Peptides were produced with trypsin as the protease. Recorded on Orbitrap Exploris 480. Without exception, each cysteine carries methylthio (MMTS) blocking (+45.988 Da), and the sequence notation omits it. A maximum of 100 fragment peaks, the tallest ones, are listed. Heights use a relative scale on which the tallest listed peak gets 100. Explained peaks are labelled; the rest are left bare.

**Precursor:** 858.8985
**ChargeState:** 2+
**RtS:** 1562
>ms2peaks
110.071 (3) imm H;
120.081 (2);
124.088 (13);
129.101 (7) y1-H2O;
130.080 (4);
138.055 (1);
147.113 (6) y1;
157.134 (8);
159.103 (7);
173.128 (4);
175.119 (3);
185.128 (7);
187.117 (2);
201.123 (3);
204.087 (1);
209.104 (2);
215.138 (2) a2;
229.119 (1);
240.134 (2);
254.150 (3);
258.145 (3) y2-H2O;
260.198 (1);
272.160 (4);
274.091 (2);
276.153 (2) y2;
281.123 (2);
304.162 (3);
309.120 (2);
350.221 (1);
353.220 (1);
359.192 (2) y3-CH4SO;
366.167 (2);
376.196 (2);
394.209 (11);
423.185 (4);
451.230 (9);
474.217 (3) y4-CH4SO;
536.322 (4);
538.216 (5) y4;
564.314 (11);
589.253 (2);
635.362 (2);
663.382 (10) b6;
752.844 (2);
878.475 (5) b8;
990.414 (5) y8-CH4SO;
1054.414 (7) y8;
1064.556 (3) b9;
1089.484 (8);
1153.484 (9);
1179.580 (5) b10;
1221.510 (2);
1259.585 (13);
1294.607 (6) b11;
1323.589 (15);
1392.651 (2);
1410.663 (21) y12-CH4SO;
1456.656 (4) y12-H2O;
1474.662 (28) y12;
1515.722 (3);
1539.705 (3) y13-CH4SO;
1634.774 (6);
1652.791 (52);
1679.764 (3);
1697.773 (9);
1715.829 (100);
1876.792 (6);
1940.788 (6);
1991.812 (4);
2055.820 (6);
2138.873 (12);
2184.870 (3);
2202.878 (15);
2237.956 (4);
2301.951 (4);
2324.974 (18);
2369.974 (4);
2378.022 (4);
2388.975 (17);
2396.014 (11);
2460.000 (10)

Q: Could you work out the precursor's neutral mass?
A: That works out to 1715.782 Da: (m/z − 1.00728) × 2.

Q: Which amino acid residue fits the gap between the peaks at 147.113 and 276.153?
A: gap=129.040; residue=glutamate (E); residue mass=129.043

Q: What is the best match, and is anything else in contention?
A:
* IEHGIITNWDDM[+15.9949]EK (99%)